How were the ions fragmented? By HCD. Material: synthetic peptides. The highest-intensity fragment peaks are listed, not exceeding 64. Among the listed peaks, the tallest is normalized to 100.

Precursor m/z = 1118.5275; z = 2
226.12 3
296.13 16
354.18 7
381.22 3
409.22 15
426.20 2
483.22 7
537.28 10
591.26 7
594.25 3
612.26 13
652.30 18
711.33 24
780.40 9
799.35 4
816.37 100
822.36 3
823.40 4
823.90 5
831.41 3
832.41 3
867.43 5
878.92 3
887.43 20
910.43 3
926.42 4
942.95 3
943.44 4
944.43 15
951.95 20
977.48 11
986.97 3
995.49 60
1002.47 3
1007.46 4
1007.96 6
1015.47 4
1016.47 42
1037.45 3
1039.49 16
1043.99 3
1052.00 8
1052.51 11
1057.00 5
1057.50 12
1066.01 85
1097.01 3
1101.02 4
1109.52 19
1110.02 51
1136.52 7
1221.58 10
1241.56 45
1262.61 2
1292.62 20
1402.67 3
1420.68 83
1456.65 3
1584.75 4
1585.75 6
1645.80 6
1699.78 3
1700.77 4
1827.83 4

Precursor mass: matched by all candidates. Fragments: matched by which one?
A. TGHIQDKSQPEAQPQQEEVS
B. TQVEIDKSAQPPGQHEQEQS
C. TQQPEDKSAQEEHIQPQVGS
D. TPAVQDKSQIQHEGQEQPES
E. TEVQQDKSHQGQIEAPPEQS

Answer: A
b and y ions matched to peaks: 26 for A, 2 for B, 1 for C, 1 for D and 1 for E.

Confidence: very strong
Peak labels:
591.26	y5
816.37	y7
944.43	y8
1015.47	y9
1241.56	y11
1456.65	y13
1584.75	y14
1699.78	y15
1827.83	y16
1039.49	y18^2
296.13	b3
409.22	b4
537.28	b5
652.30	b6
780.40	b7
867.43	b8
995.49	b9
1221.58	b11
1292.62	b12
1420.68	b13
1645.80	b15
823.40	b15^2
887.43	b16^2
951.95	b17^2
1016.47	b18^2
1066.01	b19^2
799.35	y7-NH3
926.42	y8-H2O
977.48	b9-H2O
1402.67	b13-H2O
878.92	b16-NH3^2
942.95	b17-H2O^2
943.44	b17-NH3^2
1007.46	b18-H2O^2
1007.96	b18-NH3^2
1057.00	b19-H2O^2
1057.50	b19-NH3^2
381.22	a4
1109.52	prec-H2O^2
1110.02	prec-NH3^2
226.12	internal QP
354.18	internal QPQ
426.20	internal QPEA
483.22	internal PQQE
612.26	internal PQQEE
711.33	internal PQQEEV
823.90	b15^2 isotope
1585.75	y14 isotope
1700.77	y15 isotope